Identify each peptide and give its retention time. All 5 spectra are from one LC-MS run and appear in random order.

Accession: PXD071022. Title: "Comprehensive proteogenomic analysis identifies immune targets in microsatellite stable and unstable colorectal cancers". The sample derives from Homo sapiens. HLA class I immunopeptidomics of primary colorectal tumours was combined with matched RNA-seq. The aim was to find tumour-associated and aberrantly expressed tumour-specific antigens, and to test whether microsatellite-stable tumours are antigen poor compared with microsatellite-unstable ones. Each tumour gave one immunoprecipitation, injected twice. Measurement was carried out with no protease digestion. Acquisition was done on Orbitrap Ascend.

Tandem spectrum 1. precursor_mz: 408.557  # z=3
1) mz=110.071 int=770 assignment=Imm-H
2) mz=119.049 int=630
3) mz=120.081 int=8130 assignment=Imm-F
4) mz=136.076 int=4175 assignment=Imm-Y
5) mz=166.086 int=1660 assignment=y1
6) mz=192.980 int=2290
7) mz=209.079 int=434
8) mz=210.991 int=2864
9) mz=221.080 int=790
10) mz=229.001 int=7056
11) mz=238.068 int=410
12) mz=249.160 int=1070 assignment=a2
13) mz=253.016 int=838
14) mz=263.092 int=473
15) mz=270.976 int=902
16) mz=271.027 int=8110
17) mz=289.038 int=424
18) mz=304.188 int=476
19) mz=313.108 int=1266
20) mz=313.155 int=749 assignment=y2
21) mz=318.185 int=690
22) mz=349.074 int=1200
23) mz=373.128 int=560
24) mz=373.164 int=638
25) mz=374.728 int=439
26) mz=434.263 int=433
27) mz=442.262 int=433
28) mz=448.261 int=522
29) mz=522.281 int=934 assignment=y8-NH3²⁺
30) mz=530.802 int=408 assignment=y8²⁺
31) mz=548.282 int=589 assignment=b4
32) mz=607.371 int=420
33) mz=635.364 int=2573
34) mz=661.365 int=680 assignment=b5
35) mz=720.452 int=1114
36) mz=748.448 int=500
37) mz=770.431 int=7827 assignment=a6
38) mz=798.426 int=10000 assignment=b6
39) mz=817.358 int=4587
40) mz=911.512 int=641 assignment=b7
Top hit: YIDRIHIFF
Match confidence: firm
Recorded at 104.7 min

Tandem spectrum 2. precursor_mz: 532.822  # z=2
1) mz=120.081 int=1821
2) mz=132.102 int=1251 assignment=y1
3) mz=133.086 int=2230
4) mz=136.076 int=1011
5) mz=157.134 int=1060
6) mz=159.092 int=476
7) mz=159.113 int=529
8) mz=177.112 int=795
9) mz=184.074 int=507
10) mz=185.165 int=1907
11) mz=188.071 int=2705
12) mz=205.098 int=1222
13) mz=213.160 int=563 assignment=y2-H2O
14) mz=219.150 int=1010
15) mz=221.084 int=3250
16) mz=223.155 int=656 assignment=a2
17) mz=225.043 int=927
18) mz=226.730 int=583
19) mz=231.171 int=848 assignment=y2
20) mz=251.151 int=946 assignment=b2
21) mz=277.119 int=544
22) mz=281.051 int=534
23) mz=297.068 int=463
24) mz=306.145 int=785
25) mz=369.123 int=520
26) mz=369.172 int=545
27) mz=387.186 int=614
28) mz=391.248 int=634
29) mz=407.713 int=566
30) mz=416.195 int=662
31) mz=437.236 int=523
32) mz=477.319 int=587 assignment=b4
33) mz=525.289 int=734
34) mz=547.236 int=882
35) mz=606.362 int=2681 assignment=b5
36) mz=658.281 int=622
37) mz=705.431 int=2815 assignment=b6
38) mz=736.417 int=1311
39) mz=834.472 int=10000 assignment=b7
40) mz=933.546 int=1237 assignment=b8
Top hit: HLLLEVEVI
Match confidence: firm
Recorded at 108.7 min

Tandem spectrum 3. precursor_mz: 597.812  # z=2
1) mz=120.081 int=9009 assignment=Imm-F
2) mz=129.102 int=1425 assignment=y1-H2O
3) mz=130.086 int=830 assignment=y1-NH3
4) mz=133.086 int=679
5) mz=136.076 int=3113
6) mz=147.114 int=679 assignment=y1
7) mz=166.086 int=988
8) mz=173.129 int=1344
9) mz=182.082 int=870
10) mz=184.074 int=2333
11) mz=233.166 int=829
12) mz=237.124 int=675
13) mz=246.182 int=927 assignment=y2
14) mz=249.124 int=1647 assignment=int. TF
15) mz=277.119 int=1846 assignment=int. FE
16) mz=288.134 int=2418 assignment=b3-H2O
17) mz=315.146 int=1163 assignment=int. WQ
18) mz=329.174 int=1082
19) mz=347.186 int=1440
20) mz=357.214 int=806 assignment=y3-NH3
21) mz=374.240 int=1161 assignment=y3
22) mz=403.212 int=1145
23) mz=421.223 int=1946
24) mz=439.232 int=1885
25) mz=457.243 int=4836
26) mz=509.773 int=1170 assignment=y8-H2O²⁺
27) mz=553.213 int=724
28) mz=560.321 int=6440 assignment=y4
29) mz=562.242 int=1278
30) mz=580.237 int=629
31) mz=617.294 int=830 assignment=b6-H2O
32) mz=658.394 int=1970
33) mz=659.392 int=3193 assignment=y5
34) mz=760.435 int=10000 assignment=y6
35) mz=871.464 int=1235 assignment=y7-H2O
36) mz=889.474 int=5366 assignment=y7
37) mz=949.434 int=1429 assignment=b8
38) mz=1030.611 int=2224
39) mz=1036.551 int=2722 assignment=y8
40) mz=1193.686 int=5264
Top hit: GTFETVWQVK
Match confidence: firm
Recorded at 84.2 min

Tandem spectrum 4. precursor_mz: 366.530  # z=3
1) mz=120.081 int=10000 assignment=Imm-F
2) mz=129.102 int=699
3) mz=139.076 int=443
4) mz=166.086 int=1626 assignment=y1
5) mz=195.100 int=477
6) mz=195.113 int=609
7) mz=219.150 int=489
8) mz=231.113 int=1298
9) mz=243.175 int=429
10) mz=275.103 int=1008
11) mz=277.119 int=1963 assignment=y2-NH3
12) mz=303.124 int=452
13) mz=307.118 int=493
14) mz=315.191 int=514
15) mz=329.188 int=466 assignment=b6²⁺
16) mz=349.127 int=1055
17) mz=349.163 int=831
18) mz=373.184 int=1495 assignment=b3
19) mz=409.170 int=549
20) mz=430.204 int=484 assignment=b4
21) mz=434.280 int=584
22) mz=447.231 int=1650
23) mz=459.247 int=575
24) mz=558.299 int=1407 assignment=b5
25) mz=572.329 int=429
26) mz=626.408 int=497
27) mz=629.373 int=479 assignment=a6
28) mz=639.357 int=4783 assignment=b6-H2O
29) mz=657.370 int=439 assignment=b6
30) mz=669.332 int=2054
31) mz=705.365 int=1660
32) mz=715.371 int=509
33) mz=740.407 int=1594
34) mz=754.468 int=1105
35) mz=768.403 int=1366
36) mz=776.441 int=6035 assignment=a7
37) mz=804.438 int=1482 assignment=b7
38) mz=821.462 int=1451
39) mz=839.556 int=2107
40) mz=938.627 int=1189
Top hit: RTDGKVFQF
Match confidence: firm
Recorded at 64.9 min

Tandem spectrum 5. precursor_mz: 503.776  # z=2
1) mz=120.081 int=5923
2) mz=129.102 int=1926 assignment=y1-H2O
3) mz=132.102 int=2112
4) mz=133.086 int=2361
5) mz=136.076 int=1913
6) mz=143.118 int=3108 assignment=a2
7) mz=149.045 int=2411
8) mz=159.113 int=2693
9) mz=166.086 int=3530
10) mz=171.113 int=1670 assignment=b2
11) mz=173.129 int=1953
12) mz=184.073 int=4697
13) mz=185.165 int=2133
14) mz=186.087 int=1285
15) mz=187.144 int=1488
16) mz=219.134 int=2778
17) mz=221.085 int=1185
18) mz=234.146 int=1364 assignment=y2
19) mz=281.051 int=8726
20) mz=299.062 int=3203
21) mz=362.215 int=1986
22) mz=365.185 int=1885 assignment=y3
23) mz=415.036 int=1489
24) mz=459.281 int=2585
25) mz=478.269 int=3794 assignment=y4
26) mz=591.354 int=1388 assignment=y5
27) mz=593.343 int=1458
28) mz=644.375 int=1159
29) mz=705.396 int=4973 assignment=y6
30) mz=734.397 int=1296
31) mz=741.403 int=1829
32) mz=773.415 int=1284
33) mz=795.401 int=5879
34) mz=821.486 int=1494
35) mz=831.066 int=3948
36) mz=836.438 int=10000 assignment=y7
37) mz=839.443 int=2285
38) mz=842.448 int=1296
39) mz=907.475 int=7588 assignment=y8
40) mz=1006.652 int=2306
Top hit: VAMNIIMSK
Match confidence: firm
Recorded at 66.5 min